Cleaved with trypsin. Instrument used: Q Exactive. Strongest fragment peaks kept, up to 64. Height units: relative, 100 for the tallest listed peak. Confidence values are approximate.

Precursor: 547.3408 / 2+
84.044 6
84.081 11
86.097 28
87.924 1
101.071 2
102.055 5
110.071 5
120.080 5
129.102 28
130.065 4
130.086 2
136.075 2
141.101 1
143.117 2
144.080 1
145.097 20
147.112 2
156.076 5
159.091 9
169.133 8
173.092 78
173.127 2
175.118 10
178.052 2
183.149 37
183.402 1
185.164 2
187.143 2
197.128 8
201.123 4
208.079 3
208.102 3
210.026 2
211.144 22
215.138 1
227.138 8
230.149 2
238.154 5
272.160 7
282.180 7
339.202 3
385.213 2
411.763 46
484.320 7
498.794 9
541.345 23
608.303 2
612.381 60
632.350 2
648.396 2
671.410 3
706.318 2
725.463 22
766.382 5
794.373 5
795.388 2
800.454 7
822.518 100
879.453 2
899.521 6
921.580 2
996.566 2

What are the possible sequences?
TAVPLAGPLVR
Confidence in the match: almost certain, 99%

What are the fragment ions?
175.118 is y1, 484.320 is y4, 541.345 is y5, 612.381 is y6, 725.463 is y7, 822.518 is y8, 411.763 is y8 2+, 921.580 is y9, 173.092 is b2, 272.160 is b3, 145.097 is a2, 169.133 is internal-VP-CO, 183.149 is internal-PL-CO, 197.128 is internal-VP, 211.144 is internal-PL, 282.180 is internal-PLA, 339.202 is internal-PLAG, 86.097 is Imm-L/I

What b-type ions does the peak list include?
b2 and b3.

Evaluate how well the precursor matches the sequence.
Since the calculated m/z is 547.3400, the error works out to +1.4 ppm.

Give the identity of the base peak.
m/z 822.518 is due to y8, that is, the last 8 residues (PLAGPLVR), charge 1+.